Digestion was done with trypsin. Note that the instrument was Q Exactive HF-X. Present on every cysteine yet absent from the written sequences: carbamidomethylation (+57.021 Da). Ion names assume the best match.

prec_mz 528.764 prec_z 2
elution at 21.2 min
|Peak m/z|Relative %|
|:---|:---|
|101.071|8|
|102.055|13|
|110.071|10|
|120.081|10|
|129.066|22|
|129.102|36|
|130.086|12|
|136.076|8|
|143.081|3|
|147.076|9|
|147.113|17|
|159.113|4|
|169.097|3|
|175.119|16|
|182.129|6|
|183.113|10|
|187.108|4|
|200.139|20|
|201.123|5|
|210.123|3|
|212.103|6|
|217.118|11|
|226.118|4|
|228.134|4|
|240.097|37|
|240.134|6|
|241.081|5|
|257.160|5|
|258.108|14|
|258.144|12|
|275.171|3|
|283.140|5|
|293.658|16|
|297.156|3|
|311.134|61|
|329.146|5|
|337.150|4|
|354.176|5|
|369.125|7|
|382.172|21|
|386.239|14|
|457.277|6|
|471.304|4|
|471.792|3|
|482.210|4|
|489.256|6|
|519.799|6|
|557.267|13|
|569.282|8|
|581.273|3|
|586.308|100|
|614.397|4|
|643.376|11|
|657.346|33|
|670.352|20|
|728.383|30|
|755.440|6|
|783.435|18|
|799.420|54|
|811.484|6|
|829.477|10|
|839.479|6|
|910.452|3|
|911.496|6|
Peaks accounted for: 175.119 is y1 +R, 489.256 is y4 +GAW, 586.308 is y5 +P, 293.658 is y5++, 657.346 is y6 +A, 728.383 is y7 +A, 799.420 is y8 +A, 258.108 is b2 +EQ, 329.146 is b3 +A, 569.282 is y5-NH3, 910.452 is y9-NH3, 240.097 is b2-H2O, 241.081 is b2-NH3, 311.134 is b3-H2O, 382.172 is b4-H2O, 102.055 is a1, 129.066 is GA internal, 143.081 is AA internal, 169.097 is AP internal, 226.118 is APG internal, 240.134 is AAP internal, 297.156 is AAPG internal, 101.071 is imm Q
Putative IDs:
* EQAAAPGAWR 0.99
Molecular formula: C46H69N15O14
Matched intensity: 57%
Bond coverage: 6 of 9
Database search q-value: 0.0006
Precursor neutral mass: 1055.513 Da
Order not shown by the fragments: E1-Q2, G7-W9
Further peaks fit a co-eluting peptide: DRAVDLIQK/2 at m/z 529.30, with 147.113 is y1, 275.171 is y2, 557.267 is b5, 670.352 is b6, 783.435 is b7, 911.496 is b8